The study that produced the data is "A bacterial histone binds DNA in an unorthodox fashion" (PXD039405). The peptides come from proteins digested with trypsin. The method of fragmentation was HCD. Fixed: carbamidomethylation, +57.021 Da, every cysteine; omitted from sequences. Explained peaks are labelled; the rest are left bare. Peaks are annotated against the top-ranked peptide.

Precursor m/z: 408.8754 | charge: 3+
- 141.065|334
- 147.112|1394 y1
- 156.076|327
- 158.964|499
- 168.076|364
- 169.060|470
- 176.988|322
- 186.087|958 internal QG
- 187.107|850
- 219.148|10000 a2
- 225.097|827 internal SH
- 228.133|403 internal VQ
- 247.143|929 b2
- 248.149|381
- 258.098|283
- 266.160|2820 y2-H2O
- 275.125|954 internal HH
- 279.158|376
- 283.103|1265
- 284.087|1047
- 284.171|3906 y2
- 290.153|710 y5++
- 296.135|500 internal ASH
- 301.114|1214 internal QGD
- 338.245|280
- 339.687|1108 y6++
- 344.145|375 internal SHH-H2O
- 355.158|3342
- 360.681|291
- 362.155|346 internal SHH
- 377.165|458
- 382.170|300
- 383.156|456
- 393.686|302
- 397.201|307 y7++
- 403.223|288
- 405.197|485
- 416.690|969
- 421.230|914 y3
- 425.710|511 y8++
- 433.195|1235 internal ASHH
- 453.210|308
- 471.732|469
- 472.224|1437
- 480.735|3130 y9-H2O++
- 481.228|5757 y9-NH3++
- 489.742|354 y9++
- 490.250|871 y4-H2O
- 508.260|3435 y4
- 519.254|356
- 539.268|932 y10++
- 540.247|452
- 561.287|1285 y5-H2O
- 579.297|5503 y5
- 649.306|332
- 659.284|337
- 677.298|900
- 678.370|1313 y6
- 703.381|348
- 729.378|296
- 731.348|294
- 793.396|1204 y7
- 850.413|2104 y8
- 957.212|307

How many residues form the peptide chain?
It contains 11 residues.

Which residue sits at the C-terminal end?
Lysine, i.e. K.

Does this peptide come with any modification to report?
Negative.

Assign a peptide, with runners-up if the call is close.
FVQGDVASHHK (0.99)

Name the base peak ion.
m/z 219.148 = a2; the first 2 residues (FV), charge 1+, minus CO.